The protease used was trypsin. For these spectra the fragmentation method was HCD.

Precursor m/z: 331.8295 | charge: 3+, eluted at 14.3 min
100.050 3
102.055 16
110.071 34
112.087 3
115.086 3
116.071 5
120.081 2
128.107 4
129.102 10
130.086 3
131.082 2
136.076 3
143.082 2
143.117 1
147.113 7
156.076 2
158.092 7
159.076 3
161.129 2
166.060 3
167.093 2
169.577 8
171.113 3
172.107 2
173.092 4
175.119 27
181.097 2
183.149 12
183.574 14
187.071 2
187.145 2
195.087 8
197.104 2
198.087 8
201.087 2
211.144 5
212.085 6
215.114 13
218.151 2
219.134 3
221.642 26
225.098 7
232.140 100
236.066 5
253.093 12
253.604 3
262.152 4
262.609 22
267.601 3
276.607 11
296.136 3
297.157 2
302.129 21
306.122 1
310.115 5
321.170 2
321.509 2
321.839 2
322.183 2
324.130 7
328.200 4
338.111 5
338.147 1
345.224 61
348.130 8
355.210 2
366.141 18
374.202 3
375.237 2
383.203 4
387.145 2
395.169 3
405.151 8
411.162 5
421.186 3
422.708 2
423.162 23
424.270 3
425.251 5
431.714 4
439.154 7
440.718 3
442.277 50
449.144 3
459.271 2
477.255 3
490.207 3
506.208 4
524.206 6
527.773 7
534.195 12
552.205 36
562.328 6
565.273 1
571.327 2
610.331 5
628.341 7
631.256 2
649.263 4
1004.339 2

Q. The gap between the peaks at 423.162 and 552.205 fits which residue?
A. A difference of 129.043 is observed; it matches glutamate (E), residue mass 129.043.

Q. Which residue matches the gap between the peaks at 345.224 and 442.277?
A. The residue mass of proline (P) is 97.053, which matches the gap of 97.053.

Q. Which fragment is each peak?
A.
175.119: y1 +R
232.140: y2 +G
345.224: y3 +I
442.277: y4 +P
221.642: y4++
628.341: y6 +GE
383.203: y7++ +H
440.718: y8++ +D
366.141: b3 +[Acetyl]-ADH
183.574: b3++
423.162: b4 +G
212.085: b4++
552.205: b5 +E
276.607: b5++
649.263: b6 +P
158.092: y1-NH3
215.114: y2-NH3
328.200: y3-NH3
424.270: y4-H2O
425.251: y4-NH3
610.331: y6-H2O
374.202: y7-H2O++
431.714: y8-H2O++
348.130: b3-H2O
405.151: b4-H2O
534.195: b5-H2O
267.601: b5-H2O++
201.087: a2
338.147: a3
395.169: a4
524.206: a5
143.117: int. IG-CO
159.076: int. GE-CO
167.093: int. HG-CO
171.113: int. IG
183.149: int. PI-CO
187.071: int. GE
195.087: int. HG
211.144: int. PI
225.098: int. DH-CO
253.093: int. DH
306.122: int. HGE-H2O
310.115: int. DHG
324.130: int. HGE
421.186: int. HGEP
439.154: int. DHGE
102.055: imm. E
110.071: imm. H
112.087: imm. R-NH3

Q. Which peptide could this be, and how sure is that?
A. [Acetyl]-ADHGEPIGR, probability 99%

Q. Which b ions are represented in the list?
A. b3, b4, b5 and b6.

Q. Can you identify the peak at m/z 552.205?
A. The peak at m/z 552.205 belongs to b5, i.e. the first 5 residues (ADHGE), charge 1+.

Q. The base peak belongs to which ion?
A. It is y2 at m/z 232.140: the last 2 residues (GR), charge 1+.

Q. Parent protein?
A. Heat shock protein HSP 90-beta (HSP90AB1, P08238), residues 169 to 177 (shared; other genes: 1).